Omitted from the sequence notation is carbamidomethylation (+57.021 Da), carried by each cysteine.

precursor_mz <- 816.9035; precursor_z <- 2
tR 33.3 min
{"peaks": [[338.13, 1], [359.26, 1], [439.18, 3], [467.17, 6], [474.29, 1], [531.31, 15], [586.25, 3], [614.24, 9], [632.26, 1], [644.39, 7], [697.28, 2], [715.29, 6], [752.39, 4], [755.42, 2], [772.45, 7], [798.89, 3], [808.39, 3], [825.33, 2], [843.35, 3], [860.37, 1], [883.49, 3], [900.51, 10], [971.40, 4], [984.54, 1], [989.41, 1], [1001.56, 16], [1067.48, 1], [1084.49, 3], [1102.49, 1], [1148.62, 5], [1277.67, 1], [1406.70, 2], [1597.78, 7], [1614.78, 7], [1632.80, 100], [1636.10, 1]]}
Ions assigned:
y3 359.26
y4 474.29
y5 531.31
y6 644.39
y7 772.45
y8 900.51
y9 1001.56
y10 1148.62
y11 1277.67
y12 1406.70
y13^2+ 752.39
b5 632.26
b8 989.41
b9 1102.49
y7-NH3 755.42
y8-NH3 883.49
y9-NH3 984.54
b3-H2O 338.13
b4-H2O 467.17
b5-H2O 614.24
b6-H2O 715.29
b7-H2O 843.35
b8-H2O 971.40
b9-H2O 1084.49
p-NH3^2+ 808.39
p 1632.80
Best match: EPEEFTQQIGDLVK
Estimated confidence: 99%
Other possibilities: none
Modifications: none; Calculated mass: 1631.8043 Da; Explained intensity: 88%; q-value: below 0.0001; From protein: Het-C-domain-containing protein (PDIGIT_LOCUS12639, A0A9W4UNZ0); Residues: 358-371; Order taken from the database: L12-K14

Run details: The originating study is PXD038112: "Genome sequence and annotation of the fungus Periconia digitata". organism=Periconia digitata. Recorded for this sample: strain: Y3 (CNCM I-4278); material: mycelium. The protease here was trypsin. The experiment used timsTOF Pro as its mass spectrometer.